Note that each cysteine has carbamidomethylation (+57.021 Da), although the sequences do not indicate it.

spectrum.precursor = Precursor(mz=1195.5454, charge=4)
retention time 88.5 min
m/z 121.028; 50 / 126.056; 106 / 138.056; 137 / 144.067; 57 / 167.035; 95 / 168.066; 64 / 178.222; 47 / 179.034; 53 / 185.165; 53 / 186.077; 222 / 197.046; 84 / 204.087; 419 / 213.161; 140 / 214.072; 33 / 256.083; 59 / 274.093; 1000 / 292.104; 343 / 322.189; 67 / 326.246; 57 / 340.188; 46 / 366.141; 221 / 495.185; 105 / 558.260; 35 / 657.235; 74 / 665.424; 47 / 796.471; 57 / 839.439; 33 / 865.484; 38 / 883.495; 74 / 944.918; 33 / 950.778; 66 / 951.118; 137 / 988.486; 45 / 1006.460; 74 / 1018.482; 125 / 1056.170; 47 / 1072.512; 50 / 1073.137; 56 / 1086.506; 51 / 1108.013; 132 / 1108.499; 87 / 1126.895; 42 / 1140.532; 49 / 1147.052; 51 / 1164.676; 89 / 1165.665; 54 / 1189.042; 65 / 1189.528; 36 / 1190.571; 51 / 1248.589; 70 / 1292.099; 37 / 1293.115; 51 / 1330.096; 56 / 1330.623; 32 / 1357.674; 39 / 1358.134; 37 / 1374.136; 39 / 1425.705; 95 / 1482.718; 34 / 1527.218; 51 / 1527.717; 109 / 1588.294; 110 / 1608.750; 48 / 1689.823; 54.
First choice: unknown
Precursor neutral mass: 4778.152 Da

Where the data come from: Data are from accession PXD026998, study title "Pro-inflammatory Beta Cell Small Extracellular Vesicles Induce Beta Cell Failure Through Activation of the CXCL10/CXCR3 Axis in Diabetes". Taxon: Mus musculus. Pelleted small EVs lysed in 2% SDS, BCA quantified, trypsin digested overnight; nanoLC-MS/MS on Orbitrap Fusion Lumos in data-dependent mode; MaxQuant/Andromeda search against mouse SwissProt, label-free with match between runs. Conditions of this sample: strain: MIN6; material: small extracellular vesicles from beta cells; treatment: pro-inflammatory cytokines. Digested with trypsin. Tandem mass spectra were obtained on Orbitrap Fusion Lumos by means of HCD fragmentation.